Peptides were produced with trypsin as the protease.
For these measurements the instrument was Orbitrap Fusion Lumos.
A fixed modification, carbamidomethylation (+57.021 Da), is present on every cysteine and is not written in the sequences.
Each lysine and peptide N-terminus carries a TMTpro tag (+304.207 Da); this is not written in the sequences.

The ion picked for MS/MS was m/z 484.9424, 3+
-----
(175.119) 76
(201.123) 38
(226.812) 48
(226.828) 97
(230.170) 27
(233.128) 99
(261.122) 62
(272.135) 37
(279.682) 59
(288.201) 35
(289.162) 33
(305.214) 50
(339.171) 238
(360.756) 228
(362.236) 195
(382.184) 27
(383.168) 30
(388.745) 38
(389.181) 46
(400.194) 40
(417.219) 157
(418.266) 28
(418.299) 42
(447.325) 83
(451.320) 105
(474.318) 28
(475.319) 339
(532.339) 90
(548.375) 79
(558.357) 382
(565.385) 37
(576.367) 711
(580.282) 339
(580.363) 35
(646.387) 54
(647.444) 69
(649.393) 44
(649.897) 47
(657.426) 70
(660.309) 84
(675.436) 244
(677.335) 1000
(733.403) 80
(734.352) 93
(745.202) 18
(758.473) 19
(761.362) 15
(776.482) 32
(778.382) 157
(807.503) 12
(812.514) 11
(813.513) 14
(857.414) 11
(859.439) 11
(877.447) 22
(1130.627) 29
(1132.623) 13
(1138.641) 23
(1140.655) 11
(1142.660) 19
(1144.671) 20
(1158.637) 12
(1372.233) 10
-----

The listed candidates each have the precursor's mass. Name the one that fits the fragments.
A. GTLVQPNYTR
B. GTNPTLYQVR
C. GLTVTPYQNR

Option C: GLTVTPYQNR. Totals of matched b and y ions: 6 for A, 2 for B and 13 for C.

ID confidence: 0.99
Peaks accounted for: 175.119 [y1], 201.123 [int(TV)], 233.128 [int(PY-CO)], 261.122 [int(PY)], 272.135 [y2-NH3], 289.162 [y2], 305.214 [cleaved tag], 339.171 [y5^2+], 362.236 [b1], 389.181 [int(PYQ)], 400.194 [y3-NH3], 417.219 [y3], 447.325 [a2], 475.319 [b2], 548.375 [a3], 558.357 [b3-H2O], 576.367 [b3], 580.282 [y4], 647.444 [a4], 657.426 [b4-H2O], 660.309 [y5-NH3], 675.436 [b4], 677.335 [y5], 758.473 [b5-H2O], 761.362 [y6-NH3], 776.482 [b5], 778.382 [y6], 859.439 [y7-H2O], 877.447 [y7]